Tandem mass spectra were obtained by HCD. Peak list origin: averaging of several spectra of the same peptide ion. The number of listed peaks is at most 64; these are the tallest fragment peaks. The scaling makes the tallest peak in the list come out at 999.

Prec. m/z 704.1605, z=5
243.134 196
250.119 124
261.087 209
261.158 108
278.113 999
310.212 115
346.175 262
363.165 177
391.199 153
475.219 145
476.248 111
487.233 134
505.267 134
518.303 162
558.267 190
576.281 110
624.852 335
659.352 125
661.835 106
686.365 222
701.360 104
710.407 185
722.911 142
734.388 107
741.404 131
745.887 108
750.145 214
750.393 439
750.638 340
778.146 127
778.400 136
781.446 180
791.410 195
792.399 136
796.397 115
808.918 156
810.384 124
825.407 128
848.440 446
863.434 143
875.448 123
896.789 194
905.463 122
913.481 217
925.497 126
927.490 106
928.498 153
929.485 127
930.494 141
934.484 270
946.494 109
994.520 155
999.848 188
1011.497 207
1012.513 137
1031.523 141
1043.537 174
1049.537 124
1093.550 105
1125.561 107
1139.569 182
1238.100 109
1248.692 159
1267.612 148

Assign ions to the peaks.
y4 at 518.303 | y6 +SW at 791.410 | y7 +G at 848.440 | y8 +Y at 1011.497 | y9 +Q at 1139.569 | y10 +Q at 1267.612 | y13^2 +HLV at 808.918 | y19^3 at 796.397 | y20^3 +S at 825.407 | y22^3 +TL at 896.789 | y23^3 +I at 934.484 | y25^3 +PV at 999.848 | b2 +YN at 278.113 | b3 +I at 391.199 | b8 at 930.494 | b19^2 at 1125.561 | y5-18 at 686.365 | y15-17^2 at 905.463 | b2-17 at 261.087 | b8-17 at 913.481 | a2 at 250.119 | int. IE at 243.134 | int. PVI at 310.212 | y8 iso1 at 1012.513

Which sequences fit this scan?
YNIEPVITLSHFEM[Oxidation]PLHLVQQYGSWTNRK
ID confidence: 98%

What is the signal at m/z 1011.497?
The ion y8 accounts for m/z 1011.497: the last 8 residues (YGSWTNRK), charge 1+.

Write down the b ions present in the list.
b2, b3, b8 and b19.